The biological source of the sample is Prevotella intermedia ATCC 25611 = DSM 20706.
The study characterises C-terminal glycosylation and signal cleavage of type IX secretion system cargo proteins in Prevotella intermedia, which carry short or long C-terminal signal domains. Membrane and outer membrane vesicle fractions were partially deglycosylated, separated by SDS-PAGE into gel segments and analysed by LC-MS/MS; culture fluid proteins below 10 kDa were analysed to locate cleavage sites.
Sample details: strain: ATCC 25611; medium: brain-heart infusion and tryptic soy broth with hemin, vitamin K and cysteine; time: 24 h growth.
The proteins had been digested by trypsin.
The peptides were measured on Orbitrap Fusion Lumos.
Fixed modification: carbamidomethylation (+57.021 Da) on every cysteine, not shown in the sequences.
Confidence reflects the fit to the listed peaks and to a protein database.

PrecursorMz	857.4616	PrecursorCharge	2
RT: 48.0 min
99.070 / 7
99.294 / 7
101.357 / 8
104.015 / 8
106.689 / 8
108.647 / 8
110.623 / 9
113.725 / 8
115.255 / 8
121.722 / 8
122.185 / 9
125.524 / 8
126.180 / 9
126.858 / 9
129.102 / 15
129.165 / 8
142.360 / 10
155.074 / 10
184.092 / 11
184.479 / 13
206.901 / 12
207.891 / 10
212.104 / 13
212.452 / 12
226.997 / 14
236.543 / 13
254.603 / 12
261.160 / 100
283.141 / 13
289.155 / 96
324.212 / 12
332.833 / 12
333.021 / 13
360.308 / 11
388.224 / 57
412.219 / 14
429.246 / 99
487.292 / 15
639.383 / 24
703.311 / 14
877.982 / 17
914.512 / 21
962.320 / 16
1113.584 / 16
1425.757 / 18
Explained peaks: y4 at 429.246; y6 +PI at 639.383; y11 at 1113.584; y14 +VVN at 1425.757; b2 +[Delta:H(2)C(2)]-YV at 289.155; b3 +V at 388.224; b4 +V at 487.292; y1-18 at 129.102; y4-17 at 412.219; a2 at 261.160; int(PN) at 212.104; int(GQP) at 283.141
Best match: [Delta:H(2)C(2)]-YVVVNSTTGQPIPNAK
Reliability: 0.40